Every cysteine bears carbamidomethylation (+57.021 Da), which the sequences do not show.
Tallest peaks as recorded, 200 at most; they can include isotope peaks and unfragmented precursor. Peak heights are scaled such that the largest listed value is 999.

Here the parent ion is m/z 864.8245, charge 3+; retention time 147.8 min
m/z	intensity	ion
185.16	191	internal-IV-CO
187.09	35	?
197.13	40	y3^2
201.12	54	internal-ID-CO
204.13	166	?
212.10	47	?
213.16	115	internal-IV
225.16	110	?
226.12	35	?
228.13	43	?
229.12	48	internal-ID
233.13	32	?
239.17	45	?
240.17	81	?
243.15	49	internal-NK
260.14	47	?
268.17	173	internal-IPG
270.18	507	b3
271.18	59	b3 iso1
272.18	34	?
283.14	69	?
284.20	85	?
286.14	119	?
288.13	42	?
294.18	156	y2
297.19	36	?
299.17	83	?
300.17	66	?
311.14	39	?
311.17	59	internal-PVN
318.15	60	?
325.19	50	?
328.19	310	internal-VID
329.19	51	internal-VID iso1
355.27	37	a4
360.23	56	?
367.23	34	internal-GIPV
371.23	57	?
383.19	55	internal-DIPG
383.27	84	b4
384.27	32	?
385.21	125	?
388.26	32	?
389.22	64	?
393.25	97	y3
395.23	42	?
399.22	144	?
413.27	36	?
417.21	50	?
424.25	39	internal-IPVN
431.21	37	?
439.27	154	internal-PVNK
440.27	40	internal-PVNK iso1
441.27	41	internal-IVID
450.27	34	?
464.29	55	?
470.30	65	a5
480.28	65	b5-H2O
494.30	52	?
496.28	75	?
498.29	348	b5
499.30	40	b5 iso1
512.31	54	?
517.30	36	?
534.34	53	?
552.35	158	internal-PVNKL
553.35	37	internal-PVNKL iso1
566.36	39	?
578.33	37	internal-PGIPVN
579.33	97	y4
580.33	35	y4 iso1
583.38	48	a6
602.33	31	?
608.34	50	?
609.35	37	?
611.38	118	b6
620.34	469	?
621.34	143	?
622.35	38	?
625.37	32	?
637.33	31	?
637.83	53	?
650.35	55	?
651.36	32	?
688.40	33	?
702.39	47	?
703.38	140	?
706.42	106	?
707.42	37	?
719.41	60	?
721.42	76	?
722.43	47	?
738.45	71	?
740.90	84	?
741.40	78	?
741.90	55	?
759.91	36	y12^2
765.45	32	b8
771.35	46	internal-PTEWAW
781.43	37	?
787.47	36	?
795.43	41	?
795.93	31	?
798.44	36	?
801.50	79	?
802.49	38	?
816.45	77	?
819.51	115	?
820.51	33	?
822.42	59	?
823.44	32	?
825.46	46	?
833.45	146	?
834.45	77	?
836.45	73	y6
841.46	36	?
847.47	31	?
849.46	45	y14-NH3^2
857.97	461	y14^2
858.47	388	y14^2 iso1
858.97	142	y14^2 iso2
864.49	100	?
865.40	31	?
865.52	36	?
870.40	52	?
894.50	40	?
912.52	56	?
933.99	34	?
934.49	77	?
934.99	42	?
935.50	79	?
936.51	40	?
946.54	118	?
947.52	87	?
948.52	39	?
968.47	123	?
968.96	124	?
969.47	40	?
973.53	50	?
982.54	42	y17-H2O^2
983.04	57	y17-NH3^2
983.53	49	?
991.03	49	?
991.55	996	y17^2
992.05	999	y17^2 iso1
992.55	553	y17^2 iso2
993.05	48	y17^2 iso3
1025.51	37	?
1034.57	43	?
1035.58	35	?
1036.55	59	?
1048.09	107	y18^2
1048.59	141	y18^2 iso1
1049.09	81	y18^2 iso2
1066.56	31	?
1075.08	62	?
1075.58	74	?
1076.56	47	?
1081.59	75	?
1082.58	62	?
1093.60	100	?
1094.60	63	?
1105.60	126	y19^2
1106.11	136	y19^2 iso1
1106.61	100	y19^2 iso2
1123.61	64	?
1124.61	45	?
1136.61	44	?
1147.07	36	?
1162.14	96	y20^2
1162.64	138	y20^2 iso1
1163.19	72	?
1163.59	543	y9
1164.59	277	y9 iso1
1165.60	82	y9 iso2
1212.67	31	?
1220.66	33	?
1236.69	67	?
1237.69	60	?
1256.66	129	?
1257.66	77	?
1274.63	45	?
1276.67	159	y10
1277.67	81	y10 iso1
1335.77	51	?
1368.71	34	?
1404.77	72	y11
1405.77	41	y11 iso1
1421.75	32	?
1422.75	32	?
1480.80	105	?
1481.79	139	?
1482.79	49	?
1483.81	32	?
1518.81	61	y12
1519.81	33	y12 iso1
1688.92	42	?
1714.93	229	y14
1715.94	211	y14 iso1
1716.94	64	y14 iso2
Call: GIVIDIPGIPVNKLPTEWAWVFK (prob. 0.99)
Modifications: none
Intensity explained: 55%
Species: Nematostella vectensis
Measured neutral mass: 2591.452 Da
Order taken from the database: G1-V3, P7-G8, P10-V11, P15-E17, W18-A19, F22-K23

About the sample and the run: The biological source of the sample is Nematostella vectensis. Enzymatic digestion was performed using trypsin. Spectra from Q Exactive, fragmentation method HCD.